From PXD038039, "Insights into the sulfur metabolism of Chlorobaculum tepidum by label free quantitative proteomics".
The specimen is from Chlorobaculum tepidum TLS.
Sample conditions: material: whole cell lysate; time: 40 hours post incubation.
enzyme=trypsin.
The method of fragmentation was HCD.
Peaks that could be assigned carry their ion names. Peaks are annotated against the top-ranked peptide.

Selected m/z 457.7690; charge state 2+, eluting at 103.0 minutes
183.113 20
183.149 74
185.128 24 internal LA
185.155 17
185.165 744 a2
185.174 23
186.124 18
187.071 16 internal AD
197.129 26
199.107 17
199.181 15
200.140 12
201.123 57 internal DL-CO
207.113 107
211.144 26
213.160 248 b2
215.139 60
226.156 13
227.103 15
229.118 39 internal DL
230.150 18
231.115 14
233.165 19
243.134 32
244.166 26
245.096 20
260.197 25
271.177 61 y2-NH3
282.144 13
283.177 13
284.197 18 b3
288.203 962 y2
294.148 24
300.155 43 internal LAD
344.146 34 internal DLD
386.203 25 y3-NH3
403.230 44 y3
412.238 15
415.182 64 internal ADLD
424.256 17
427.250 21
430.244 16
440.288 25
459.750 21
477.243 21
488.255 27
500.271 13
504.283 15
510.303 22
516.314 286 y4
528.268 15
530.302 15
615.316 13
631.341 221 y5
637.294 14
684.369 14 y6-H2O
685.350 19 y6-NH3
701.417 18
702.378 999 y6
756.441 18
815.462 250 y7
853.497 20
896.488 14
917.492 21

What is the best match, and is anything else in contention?
1. VLADLDLR (99%)